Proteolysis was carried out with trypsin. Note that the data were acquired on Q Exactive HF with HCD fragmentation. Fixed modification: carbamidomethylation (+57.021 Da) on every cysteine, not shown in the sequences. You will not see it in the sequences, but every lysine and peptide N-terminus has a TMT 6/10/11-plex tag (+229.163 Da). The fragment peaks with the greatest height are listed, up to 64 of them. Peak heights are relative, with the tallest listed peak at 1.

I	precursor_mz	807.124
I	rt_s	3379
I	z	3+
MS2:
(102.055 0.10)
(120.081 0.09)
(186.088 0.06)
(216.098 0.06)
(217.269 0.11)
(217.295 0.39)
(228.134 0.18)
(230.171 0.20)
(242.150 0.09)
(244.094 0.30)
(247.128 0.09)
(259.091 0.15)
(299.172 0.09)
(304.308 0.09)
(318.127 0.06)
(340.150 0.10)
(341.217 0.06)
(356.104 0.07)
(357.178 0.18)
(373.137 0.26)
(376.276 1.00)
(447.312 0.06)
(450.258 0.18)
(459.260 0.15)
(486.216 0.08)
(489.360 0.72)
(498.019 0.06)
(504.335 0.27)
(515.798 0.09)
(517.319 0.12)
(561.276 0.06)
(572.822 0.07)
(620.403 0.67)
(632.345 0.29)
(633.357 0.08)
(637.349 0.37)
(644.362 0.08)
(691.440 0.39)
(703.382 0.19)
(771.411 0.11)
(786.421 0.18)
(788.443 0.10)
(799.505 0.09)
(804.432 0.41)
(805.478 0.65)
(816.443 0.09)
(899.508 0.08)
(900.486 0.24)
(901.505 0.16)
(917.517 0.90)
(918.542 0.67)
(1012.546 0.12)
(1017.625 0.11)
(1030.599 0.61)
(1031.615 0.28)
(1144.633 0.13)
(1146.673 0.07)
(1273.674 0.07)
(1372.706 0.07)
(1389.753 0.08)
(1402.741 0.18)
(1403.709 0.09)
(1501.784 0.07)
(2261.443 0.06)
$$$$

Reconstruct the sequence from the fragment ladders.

Converting the precursor at m/z 807.124 (3+) to neutral mass gives 2418.350 Da.

y ions read from the C-terminal end; the starting point is water plus a proton (19.018):
y1 376.276: +357.258 = K(+229.16)
y2 489.360: +113.084 = L/I
y3 620.403: +131.043 = M
y4 691.440: +71.037 = A
y5 805.478: +114.038 = N
y7 1017.625: +212.147 = a gap that could be L/I + V
y8 1146.673: +129.048 = E
y10 1389.753: +243.080 = a gap that could be D + Q, or E + N
Delta (MH+ - last y): 1029.60 = residues left unassigned

From a start of one proton (1.007), the b ions read from the N-terminal end:
b(n) 517.319: +516.312 = a gap that could be M + R, after taking off the terminal +229.16
b(n) 632.345: +115.026 = tentatively D
b(n) 703.382: +71.037 = A
b(n) 804.432: +101.050 = T
b(n) 917.517: +113.085 = L/I
b(n) 1030.599: +113.082 = L/I
b(n) 1144.633: +114.034 = N
b(n) 1273.674: +129.041 = E
b(n) 1501.784: +228.110 = a gap that could be D + L/I, or E + V, or M + P

b 1501.784 plus y 1017.625 differs from the neutral mass plus two protons by 99.04 = V
b 1501.784 plus y 805.478 differs from the neutral mass plus two protons by 113.10 = L/I

Partial sequence: <516.312><115.026>ATLLNEEVLNAMLK. L stands for leucine or isoleucine, which have the same mass.

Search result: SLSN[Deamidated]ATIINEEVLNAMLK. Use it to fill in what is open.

[TMT6plex]-SLS weighs 516.311, for the gap of 516.312.
N[Deamidated] weighs 115.027, for the gap of 115.026.
Its calculated mass is 2418.345 Da, and the precursor gives 2418.350.

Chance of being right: 99%
Marked peaks: 376.276 -> y1 +K, 489.360 -> y2 +L, 620.403 -> y3 +M, 691.440 -> y4 +A, 805.478 -> y5 +N, 1017.625 -> y7 +VL, 1146.673 -> y8 +E, 1389.753 -> y10 +NE, 517.319 -> b3 +SLS, 632.345 -> b4 +N[Deamidated], 703.382 -> b5 +A, 804.432 -> b6 +T, 917.517 -> b7 +I, 1030.599 -> b8 +I, 1144.633 -> b9 +N, 1273.674 -> b10 +E, 1402.741 -> b11 +E, 1501.784 -> b12 +V, 788.443 -> y5-17, 786.421 -> b6-18, 899.508 -> b7-18, 900.486 -> b7-17, 186.088 -> int(NA), 216.098 -> int(NE-28), 228.134 -> int(IN), 244.094 -> int(NE), 259.091 -> int(EE), 299.172 -> int(LNA), 341.217 -> int(IIN), 357.178 -> int(INE), 373.137 -> int(NEE), 486.216 -> int(INEE), 102.055 -> immonium E, 230.171 -> tag ion